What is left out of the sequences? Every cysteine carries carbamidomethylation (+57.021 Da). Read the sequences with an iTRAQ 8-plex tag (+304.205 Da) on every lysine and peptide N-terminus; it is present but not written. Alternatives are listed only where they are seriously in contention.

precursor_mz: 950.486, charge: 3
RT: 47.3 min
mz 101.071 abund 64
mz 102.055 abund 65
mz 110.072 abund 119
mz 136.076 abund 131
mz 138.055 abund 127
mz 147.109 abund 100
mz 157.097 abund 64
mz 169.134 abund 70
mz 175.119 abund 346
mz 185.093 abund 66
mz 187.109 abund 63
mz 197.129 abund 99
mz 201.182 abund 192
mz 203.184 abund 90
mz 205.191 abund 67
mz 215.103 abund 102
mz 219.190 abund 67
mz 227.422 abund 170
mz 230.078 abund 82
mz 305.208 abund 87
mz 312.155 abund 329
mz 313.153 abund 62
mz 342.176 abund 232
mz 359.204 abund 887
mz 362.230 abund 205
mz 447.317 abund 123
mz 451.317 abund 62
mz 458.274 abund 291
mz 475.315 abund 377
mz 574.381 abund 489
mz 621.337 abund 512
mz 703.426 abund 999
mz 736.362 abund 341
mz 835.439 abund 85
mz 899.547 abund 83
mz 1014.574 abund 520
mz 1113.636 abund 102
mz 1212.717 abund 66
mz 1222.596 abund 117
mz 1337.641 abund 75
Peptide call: GLVEPVDVVDNADGTQTVN[+0.9840]YVPSR
Certainty: 0.99
Formula: C116[13C]7H197N32[15N]O44
Theoretical neutral mass: 2848.4397 Da
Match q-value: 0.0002
Species: Capra hircus
Precursor neutral mass: 2848.436 Da
Stretches of unproven order: P5-V6, D10-A12, G14-T17, P22-S23
Identified fragments: 101.071 Q immonium, 102.055 E immonium, 136.076 Y immonium, 157.097 int(PS-CO), 169.134 int(PV-CO), 175.119 y_1, 185.093 int(PS), 187.109 int(VD-CO), 197.129 int(PV), 215.103 int(VD), 230.078 int(DN), 312.155 int(PVD), 342.176 y_3-NH3, 359.204 y_3, 362.230 b_1, 447.317 a_2, 458.274 y_4, 475.315 b_2, 574.381 b_3, 621.337 y_5, 703.426 b_4, 736.362 y_6, 835.439 y_7, 899.547 b_6, 1014.574 b_7, 1113.636 b_8, 1212.717 b_9, 1222.596 y_11, 1337.641 y_12

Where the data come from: The sample was prepared from Capra hircus. The sample was digested using trypsin. The mass spectrometer was Q Exactive HF.